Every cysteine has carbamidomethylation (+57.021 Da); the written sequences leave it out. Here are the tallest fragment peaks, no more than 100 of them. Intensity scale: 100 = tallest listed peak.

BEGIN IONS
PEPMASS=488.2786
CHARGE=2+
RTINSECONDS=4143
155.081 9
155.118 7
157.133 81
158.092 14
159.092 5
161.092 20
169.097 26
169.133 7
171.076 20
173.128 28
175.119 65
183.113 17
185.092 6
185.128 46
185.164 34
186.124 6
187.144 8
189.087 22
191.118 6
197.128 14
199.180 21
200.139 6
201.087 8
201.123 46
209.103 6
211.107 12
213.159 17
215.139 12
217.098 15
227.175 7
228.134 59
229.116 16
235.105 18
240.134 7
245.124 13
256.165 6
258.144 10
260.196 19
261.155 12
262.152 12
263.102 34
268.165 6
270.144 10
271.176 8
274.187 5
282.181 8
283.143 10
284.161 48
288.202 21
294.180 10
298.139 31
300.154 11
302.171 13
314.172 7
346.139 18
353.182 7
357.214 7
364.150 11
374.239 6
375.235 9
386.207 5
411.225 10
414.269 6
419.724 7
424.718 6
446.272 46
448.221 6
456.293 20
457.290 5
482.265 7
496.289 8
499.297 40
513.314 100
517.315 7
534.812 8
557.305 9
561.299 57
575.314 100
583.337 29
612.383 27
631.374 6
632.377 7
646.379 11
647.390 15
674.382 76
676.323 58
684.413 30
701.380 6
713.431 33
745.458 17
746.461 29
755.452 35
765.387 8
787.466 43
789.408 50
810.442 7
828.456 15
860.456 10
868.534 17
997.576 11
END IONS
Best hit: STLVEAISR
Est. probability: 0.99
Close rivals: n/a
PTMs: none; Precursor mass error: +3.1 ppm; Species: Ruegeria pomeroyi; Measured neutral mass: 974.543 Da
Interpreted peaks: 158.092 = y1-NH3; 161.092 = a2; 171.076 = b2-H2O; 175.119 = y1; 189.087 = b2; 245.124 = y2-NH3; 262.152 = y2; 284.161 = b3-H2O; 300.154 = VEA internal; 302.171 = b3; 314.172 = EAI internal; 375.235 = y3; 446.272 = y4; 557.305 = y5-H2O; 575.314 = y5; 674.382 = y6; 787.466 = y7
Probably co-isolated: LSVPAELAGKPVQR (3+, m/z 488.96): 201.123 = b2; 499.297 = y4; 684.413 = y6; 755.452 = y7; 868.534 = y8; 997.576 = y9

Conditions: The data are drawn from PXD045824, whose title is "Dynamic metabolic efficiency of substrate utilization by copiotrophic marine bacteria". Organisms in this study: Alteromonas macleodii and Ruegeria pomeroyi DSS-3. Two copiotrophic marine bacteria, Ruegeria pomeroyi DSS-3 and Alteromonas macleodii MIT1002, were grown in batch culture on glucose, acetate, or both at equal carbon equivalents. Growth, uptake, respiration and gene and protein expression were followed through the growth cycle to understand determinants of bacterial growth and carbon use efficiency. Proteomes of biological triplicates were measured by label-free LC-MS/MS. Conditions of this sample: strain: DSS-3; material: cells; medium: acetate. Proteolysis was carried out with trypsin. Source instrument: Orbitrap Fusion.